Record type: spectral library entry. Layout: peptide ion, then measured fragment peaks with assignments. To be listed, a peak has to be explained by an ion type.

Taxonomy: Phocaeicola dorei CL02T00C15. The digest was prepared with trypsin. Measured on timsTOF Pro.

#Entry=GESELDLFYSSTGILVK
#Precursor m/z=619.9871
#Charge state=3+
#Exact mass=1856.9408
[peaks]
246.18=0.066[y2] 256.09=0.055[b3-H2O] 312.16=0.092[internal SEL-H2O] 330.17=0.058[internal SEL] 358.16=0.068[internal ELD] 359.26=0.219[y3] 385.13=0.121[b4-H2O] 403.14=0.054[b4]
489.27=0.055[internal LDLF] 516.23=0.077[b5] 529.37=0.275[y5] 613.24=0.180[b6-H2O] 630.42=0.189[y6] 631.26=0.163[b6] 717.45=0.518[y7] 726.34=0.229[b7-H2O]
744.35=0.235[b7] 786.47=0.097[y8-H2O] 804.48=1.000[y8] 873.39=0.156[b8-H2O] 891.41=0.093[b8] 967.55=0.369[y9] 1114.62=0.102[y10]
Reliability: 0.99